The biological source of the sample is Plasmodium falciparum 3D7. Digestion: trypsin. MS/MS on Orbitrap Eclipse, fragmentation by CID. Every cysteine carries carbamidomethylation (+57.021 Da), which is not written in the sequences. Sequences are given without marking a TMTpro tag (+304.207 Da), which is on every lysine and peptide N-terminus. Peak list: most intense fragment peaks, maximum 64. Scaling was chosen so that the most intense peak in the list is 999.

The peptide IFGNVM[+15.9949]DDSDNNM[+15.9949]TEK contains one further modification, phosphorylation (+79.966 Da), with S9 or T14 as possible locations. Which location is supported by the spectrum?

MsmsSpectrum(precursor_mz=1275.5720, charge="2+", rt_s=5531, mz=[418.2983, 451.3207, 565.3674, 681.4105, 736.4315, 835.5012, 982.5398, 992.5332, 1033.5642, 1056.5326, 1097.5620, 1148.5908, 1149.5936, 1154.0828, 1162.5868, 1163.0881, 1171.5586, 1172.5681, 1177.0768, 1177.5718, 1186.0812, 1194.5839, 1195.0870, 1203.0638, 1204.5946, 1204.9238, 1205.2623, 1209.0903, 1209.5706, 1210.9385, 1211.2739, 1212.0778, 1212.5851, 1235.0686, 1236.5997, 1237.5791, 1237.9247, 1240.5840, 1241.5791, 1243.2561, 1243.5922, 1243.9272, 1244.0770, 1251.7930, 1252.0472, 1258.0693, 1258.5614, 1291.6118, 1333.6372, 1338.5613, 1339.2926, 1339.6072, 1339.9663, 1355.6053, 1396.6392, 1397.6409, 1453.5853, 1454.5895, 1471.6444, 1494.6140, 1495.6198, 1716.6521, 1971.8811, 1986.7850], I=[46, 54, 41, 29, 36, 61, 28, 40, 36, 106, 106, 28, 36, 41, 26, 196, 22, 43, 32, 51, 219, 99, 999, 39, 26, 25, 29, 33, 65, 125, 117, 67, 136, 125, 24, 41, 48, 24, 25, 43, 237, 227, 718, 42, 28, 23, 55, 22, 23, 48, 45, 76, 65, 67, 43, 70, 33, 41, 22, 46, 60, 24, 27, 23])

The modification resides on S9; written in full, IFGNVM[+15.9949]DDS[+79.9663]DNNM[+15.9949]TEK. Looking at y3 at 681.4105, y6 at 1056.5326 and b10 at 1494.6140, the match is with S9, not with T14.

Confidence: 99%
Ion assignments: 418.2983: b1, 451.3207: y1, 565.3674: b2, 681.4105: y3, 736.4315: b4, 835.5012: b5, 982.5398: b6, 992.5332: y6-CH4SO, 1033.5642: b7-CH4SO, 1056.5326: y6, 1097.5620: b7, 1148.5908: b8-CH4SO, 1149.5936: b8-CH4SO isotope, 1171.5586: y7, 1194.5839: b8-H2O, 1212.5851: b8, 1240.5840: y8-H3PO4, 1241.5791: y8-H3PO4 isotope, 1338.5613: y8, 1355.6053: y9-H3PO4, 1396.6392: b10-H3PO4, 1397.6409: b10-H3PO4 isotope, 1453.5853: y9, 1454.5895: y9 isotope, 1494.6140: b10, 1495.6198: b10 isotope